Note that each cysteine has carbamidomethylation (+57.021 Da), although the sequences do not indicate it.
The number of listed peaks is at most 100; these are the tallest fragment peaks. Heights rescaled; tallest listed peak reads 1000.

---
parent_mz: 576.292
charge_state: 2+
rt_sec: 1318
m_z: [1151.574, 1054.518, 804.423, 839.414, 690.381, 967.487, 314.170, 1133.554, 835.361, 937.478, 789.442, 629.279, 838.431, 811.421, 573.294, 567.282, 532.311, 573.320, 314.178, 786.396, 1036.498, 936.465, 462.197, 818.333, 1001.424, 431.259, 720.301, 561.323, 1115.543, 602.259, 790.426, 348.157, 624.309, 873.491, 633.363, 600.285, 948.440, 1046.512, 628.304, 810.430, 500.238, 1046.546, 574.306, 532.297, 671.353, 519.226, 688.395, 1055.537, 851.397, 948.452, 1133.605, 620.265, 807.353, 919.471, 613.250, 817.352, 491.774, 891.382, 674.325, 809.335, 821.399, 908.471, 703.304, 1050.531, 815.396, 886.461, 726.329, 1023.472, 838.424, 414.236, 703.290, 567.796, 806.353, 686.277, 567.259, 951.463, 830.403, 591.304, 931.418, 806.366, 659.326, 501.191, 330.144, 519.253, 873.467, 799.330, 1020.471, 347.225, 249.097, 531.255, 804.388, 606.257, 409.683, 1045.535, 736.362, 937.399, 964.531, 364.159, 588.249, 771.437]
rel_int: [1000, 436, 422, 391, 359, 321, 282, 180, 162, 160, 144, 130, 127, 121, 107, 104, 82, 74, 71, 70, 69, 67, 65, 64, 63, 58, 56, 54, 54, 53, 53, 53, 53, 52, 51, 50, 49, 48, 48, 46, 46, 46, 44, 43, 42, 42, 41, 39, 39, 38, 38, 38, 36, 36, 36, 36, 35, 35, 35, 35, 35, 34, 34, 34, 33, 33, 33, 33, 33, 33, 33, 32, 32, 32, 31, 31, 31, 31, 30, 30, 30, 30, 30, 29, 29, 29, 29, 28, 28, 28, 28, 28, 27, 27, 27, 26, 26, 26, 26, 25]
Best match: PSYNGTTNIGK 0.99
Theoretical neutral mass: 1150.5619 Da
Share of listed intensity explained: 46%
Backbone bonds with an ion: 9 of 10
Precursor neutral mass: 1150.569 Da
Matched peaks:
| m/z | ion |
|---|---|
| 1151.574 | parent |
| 1054.518 | y10 |
| 804.423 | y8 |
| 690.381 | y7 |
| 967.487 | y9 |
| 835.361 | b8 |
| 567.282 | parent-H2O++ |
| 532.311 | y5 |
| 1036.498 | y10-H2O |
| 462.197 | b4 |
| 818.333 | b8-NH3 |
| 431.259 | y4 |
| 602.259 | b6-H2O |
| 348.157 | b3 |
| 633.363 | y6 |
| 948.440 | b9 |
| 519.226 | b5 |
| 620.265 | b6 |
| 817.352 | b8-H2O |
| 703.304 | b7-H2O |
| 414.236 | y4-NH3 |
| 931.418 | b9-NH3 |
| 330.144 | b3-H2O |
| 519.253 | y10-NH3++ |

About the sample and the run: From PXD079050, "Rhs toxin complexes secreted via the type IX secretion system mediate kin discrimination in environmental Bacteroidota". This one is from Chryseobacterium nematophagum. Sample conditions: material: culture supernatant (secreted proteins); genotype: wild type; time: overnight culture; extract: TCA precipitation. The digesting enzyme was trypsin. Recorded on timsTOF HT.